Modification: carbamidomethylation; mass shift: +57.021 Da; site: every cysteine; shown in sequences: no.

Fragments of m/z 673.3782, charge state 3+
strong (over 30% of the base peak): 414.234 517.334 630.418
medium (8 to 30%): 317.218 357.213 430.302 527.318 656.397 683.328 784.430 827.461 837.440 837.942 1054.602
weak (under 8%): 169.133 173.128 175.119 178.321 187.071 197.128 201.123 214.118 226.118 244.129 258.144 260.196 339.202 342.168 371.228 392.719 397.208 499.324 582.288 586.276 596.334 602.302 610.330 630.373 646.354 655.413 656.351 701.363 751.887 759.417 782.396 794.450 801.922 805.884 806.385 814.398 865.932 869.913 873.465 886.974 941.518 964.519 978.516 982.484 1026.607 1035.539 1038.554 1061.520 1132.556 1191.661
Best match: IRPQDIAFLHPGQEAVVK
Probability correct: 0.90
Other contenders: nothing close
Modified residues: none | Formula: C92H148N26O25 | Share of listed intensity explained: 33% | Bonds covered: 8 of 17 | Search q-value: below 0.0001 | Measured neutral mass: 2017.113 Da
Fragment ions:
  173.128 y3^2
  175.119 b3-H2O^2
  414.234 y8^2
  527.318 y5-H2O
  582.288 int(PGQEAV)
  596.334 b10^2
  610.330 b5
  794.450 b7
  801.922 b14^2
  827.461 y8
  837.440 b15^2
  837.942 b15^2 13C
  886.974 b16^2
  941.518 b8
  964.519 y9
  1026.607 a9
  1054.602 b9
  1191.661 b10

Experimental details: Experimental condition: organism: Homo sapiens; method: Orbitrap Fusion Lumos, trypsin digest, EThcD. Enzymatic digestion was performed using trypsin. Fragmentation by HCD.